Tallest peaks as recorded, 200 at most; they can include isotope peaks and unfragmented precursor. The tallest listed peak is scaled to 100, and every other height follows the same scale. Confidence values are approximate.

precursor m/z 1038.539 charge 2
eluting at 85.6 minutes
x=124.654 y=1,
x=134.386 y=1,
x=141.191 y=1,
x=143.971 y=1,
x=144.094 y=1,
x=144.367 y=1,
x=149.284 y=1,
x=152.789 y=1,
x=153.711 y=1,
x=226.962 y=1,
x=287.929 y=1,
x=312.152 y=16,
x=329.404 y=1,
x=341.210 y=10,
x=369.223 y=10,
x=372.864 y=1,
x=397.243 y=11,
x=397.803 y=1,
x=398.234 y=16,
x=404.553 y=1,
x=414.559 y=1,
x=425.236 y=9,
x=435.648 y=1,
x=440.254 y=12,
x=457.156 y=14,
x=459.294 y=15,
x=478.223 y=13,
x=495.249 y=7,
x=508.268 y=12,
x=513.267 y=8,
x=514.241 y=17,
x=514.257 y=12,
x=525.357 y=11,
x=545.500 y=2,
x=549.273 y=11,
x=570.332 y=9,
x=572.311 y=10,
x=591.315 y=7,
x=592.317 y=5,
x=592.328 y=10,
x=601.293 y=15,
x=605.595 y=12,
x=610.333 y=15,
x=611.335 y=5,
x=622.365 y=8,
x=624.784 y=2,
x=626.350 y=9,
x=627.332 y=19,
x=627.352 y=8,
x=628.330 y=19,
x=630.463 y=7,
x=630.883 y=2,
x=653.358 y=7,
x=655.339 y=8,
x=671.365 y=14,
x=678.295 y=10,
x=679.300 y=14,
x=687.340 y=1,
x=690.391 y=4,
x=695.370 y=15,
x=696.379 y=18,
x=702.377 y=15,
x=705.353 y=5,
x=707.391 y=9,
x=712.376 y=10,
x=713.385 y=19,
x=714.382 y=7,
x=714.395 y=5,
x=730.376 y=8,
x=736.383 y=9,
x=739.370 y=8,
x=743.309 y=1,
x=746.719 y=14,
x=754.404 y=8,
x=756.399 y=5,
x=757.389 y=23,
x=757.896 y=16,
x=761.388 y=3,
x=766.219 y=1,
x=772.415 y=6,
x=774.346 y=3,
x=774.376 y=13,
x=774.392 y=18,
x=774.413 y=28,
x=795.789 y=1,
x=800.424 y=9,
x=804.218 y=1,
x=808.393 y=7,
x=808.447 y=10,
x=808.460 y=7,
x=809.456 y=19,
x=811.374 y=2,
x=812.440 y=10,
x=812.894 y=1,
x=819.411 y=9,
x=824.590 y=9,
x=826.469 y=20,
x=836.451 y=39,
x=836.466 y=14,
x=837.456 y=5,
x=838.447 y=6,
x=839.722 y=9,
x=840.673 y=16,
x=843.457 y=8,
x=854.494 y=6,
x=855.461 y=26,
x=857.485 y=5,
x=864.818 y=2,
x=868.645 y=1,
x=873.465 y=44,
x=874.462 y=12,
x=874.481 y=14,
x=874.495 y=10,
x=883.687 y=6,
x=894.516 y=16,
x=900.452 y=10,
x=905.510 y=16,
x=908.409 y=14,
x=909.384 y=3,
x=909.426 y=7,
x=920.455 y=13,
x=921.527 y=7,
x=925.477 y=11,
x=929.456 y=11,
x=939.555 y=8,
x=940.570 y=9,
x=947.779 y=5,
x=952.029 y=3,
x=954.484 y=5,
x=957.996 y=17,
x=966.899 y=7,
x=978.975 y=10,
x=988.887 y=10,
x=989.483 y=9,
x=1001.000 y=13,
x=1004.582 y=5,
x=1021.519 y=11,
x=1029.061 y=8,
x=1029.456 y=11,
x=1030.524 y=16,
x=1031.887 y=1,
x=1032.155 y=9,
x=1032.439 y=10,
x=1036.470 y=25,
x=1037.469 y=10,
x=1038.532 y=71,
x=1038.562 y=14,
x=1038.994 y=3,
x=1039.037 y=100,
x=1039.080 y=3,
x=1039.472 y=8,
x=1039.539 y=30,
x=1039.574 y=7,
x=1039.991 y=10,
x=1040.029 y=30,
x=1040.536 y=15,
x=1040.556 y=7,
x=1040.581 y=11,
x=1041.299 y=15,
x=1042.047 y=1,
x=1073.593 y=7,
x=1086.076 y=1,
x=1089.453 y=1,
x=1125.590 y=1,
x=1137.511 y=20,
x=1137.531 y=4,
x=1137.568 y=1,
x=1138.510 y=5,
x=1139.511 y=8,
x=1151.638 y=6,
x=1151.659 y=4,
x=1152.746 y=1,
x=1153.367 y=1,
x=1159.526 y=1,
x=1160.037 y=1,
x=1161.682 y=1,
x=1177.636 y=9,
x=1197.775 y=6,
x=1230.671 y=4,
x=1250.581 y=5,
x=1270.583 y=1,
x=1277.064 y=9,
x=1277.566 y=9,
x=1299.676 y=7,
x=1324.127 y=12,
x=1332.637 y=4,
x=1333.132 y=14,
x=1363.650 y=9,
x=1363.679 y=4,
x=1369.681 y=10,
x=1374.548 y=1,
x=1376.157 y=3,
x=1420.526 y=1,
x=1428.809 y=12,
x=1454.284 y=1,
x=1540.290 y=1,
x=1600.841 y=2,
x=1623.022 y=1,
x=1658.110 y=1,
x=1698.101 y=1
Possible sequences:
#1 INLDGISLLTQMVESGTER | 99%
Elemental formula: C87H150N24O32S
Calculated monoisotopic mass: 2075.0569 Da
Cleavages seen: 10 of 18
Protein: Engulfment and cell motility protein 1 (ELMO1, Q92556)
Neutral mass: 2075.063 Da
Termini: one end was not made by the enzyme
Residues whose order the peaks leave open: I1-G5, S15-R19
Peaks accounted for: y5 = 549.273, y6 +E = 678.295, y8 +MV = 908.409, y9 +Q = 1036.470, y10 +T = 1137.511, y11 +L = 1250.581, y12 +L = 1363.679, b5 = 513.267, b6 +I = 626.350, b7 +S = 713.385, b8 +L = 826.469, b9 +L = 939.555, b10 +T = 1040.581, b12 +QM = 1299.676, b5-H2O = 495.249, b7-H2O = 695.370, b8-H2O = 808.447, b8-NH3 = 809.456, b9-H2O = 921.527, b11-NH3 = 1151.638, p^2 = 1038.532, b7 isotope = 714.382, b7 isotope = 714.395, y9 isotope = 1037.469, p^2 isotope = 1039.037, p^2 2nd isotope = 1039.539, y10 isotope = 1138.510

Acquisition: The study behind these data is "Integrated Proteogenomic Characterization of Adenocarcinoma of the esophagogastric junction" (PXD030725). Derived from Homo sapiens. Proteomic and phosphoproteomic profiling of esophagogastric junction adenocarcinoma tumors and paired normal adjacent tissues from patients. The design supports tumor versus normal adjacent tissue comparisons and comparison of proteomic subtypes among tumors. Experimental condition: material: esophagogastric junction tissue. Digestion protease: trypsin. The instrument used was autoflex.